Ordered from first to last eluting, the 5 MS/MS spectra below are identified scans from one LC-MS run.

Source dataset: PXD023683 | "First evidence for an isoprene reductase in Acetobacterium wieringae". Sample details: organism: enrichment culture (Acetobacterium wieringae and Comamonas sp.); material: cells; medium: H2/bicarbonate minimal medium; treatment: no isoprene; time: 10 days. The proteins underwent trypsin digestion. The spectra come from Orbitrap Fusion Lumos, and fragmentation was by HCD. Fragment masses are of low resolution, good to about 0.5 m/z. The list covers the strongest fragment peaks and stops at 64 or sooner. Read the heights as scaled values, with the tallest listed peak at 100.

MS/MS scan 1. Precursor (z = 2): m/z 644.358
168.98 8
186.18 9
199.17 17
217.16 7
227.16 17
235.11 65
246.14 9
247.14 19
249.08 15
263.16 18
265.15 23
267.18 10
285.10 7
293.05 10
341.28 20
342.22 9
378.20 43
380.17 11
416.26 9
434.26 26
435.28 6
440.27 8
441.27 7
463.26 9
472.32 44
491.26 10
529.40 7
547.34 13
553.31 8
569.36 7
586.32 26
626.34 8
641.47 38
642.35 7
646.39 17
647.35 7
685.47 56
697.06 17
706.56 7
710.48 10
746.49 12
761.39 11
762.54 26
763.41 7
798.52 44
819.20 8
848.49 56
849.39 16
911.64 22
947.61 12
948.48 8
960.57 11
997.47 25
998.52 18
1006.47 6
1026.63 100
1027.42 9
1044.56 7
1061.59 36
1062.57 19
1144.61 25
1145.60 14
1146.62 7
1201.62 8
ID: ILNVSDGIMVAR (0.90)
Modified residues: none; Intensity explained: 23%; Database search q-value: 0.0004; Neutral mass: 1286.701 Da
Interpreted peaks:
m/z 848.49: y(8)+
m/z 1061.59: y(10)+
m/z 341.28: b(3)+
m/z 1062.57: y(10)+ 13C
m/z 199.17: a(2)+
m/z 646.39: y(6)+
m/z 227.16: b(2)+
m/z 849.39: y(8)+ 13C
m/z 947.61: y(9)+
m/z 761.39: y(7)+
m/z 246.14: y(2)+
m/z 440.27: b(4)+
m/z 948.48: y(9)+ 13C
m/z 647.35: y(6)+ 13C
m/z 642.35: b(6)+
m/z 1044.56: y(10)-NH3+

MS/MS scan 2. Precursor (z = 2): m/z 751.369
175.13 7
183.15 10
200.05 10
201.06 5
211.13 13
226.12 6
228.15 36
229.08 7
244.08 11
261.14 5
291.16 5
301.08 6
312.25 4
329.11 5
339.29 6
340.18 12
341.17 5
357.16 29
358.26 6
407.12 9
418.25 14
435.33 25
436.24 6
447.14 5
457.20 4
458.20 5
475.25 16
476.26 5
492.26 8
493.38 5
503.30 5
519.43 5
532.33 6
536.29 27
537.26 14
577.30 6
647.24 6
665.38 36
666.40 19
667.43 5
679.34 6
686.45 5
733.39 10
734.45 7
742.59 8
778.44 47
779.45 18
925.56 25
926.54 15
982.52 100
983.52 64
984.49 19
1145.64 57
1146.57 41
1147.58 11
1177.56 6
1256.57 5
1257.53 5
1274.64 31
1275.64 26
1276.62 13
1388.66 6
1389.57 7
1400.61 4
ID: LNEYGFIETPYR (0.99)
Modified residues: none; Intensity explained: 76%; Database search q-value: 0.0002; Neutral mass: 1500.723 Da
Interpreted peaks:
m/z 982.52: y(8)+
m/z 983.52: y(8)+ 13C
m/z 1145.64: y(9)+
m/z 778.44: y(6)+
m/z 1146.57: y(9)+ 13C
m/z 665.38: y(5)+
m/z 228.15: b(2)+
m/z 1274.64: y(10)+
m/z 357.16: b(3)+
m/z 536.29: y(4)+
m/z 1275.64: y(10)+ 13C
m/z 925.56: y(7)+
m/z 435.33: y(3)+
m/z 666.40: y(5)+ 13C
m/z 779.45: y(6)+ 13C
m/z 926.54: y(7)+ 13C
m/z 418.25: y(3)-NH3+
m/z 211.13: b(2)-NH3+
m/z 340.18: b(3)-NH3+
m/z 200.05: a(2)+
m/z 742.59: precursor-H2O++
m/z 492.26: a(4)+
m/z 1389.57: y(11)+ 13C
m/z 175.13: y(1)+
m/z 358.26: b(3)+ 13C
m/z 1388.66: y(11)+
m/z 577.30: b(5)+
m/z 339.29: b(3)-H2O+
m/z 436.24: y(3)+ 13C
m/z 519.43: y(4)-NH3+
m/z 1257.53: y(10)-NH3+
m/z 329.11: a(3)+
m/z 1256.57: y(10)-H2O+
m/z 503.30: b(4)-NH3+

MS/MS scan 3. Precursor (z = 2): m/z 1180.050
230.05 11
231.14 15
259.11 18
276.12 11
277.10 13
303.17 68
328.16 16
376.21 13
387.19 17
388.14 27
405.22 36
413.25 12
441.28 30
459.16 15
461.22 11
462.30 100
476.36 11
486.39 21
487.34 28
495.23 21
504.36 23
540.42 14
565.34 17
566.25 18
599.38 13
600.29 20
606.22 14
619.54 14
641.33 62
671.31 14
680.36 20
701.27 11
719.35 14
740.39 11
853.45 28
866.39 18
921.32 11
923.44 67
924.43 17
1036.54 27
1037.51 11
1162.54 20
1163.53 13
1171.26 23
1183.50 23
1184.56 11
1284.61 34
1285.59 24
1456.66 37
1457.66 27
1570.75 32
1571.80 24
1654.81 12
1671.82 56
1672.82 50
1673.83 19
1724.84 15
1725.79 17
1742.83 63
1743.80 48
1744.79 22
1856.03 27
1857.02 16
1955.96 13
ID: QFEVLATNGDTFLGGEDFDQR (0.99)
Modified residues: none; Intensity explained: 64%; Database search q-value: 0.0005; Neutral mass: 2358.085 Da
Interpreted peaks:
m/z 303.17: y(2)+
m/z 923.44: y(8)+
m/z 1742.83: y(16)+
m/z 1671.82: y(15)+
m/z 1672.82: y(15)+ 13C
m/z 1743.80: y(16)+ 13C
m/z 1456.66: y(13)+
m/z 405.22: b(3)+
m/z 1284.61: y(11)+
m/z 1570.75: y(14)+
m/z 487.34: b(4)-NH3+
m/z 388.14: b(3)-NH3+
m/z 1457.66: y(13)+ 13C
m/z 1856.03: y(17)+
m/z 1036.54: y(9)+
m/z 1285.59: y(11)+ 13C
m/z 1571.80: y(14)+ 13C
m/z 504.36: b(4)+
m/z 1183.50: y(10)+
m/z 1171.26: precursor-H2O++
m/z 486.39: b(4)-H2O+
m/z 680.36: y(5)+
m/z 600.29: b(5)-NH3+
m/z 866.39: y(7)+
m/z 259.11: b(2)-NH3+
m/z 387.19: b(3)-H2O+
m/z 924.43: y(8)+ 13C
m/z 565.34: y(4)+
m/z 1857.02: y(17)+ 13C
m/z 1724.84: y(16)-H2O+
m/z 671.31: b(6)-NH3+
m/z 599.38: b(5)-H2O+
m/z 1654.81: y(15)-NH3+
m/z 1037.51: y(9)+ 13C
m/z 1184.56: y(10)+ 13C
m/z 276.12: b(2)+
m/z 476.36: a(4)+

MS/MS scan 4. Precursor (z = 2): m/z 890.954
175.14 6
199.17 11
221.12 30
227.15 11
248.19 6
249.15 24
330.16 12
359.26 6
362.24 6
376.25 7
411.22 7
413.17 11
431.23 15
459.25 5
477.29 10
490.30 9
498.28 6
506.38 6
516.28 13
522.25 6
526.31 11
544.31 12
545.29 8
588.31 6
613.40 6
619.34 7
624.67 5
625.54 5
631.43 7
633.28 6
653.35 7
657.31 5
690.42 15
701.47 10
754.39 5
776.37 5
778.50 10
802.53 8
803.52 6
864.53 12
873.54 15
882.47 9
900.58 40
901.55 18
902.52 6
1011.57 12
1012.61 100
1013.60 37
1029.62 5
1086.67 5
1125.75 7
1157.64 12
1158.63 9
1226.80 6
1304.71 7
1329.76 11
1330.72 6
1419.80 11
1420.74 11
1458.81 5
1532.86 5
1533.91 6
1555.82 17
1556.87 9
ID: TFLDFEQPIAELETK (0.99)
Modified residues: none; Intensity explained: 35%; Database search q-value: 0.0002; Neutral mass: 1779.893 Da
Interpreted peaks:
m/z 900.58: y(8)+
m/z 221.12: a(2)+
m/z 249.15: b(2)+
m/z 901.55: y(8)+ 13C
m/z 690.42: y(6)+
m/z 1157.64: y(10)+
m/z 1011.57: y(9)-NH3+
m/z 1419.80: y(12)+
m/z 1420.74: y(12)+ 13C
m/z 701.47: y(12)-H2O++
m/z 477.29: b(4)+
m/z 1158.63: y(10)+ 13C
m/z 490.30: y(4)+
m/z 619.34: y(5)+
m/z 1304.71: y(11)+
m/z 248.19: y(2)+
m/z 1533.91: b(13)+
m/z 362.24: b(3)+
m/z 359.26: y(3)-H2O+
m/z 459.25: b(4)-H2O+
m/z 1532.86: y(13)+

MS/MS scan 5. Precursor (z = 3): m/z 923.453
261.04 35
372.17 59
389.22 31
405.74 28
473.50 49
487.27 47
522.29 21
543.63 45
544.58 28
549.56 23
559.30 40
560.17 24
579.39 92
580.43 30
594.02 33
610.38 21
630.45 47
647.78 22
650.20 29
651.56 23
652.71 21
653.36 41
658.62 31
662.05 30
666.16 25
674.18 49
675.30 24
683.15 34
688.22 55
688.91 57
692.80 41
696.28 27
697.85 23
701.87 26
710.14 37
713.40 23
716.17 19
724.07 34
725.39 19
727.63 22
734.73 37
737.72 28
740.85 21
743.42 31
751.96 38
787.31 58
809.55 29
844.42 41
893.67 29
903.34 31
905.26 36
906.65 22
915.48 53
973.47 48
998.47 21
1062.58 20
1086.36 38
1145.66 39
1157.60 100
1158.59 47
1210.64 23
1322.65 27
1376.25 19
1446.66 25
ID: FPDPAANPYLAFAALM[Oxidation]M[Oxidation]AGLDGIQNK (0.99)
Modified residues: oxidation on M16 and oxidation on M17; Intensity explained: 37%; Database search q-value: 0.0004; Neutral mass: 2767.337 Da
Interpreted peaks:
m/z 1157.60: b(11)+
m/z 787.31: y(7)+
m/z 688.22: b(13)++
m/z 915.48: y(9)+
m/z 674.18: y(6)+
m/z 973.47: b(9)+
m/z 1158.59: b(11)+ 13C
m/z 844.42: y(8)+
m/z 559.30: y(5)+
m/z 1086.36: b(10)+
m/z 261.04: y(2)+
m/z 724.07: b(14)++
m/z 389.22: y(3)+
m/z 662.05: y(12)++
m/z 405.74: b(8)++
m/z 696.28: b(7)-NH3+
m/z 1322.65: y(12)+
m/z 1446.66: b(14)+
m/z 675.30: y(6)+ 13C
m/z 713.40: b(7)+
m/z 1062.58: y(10)+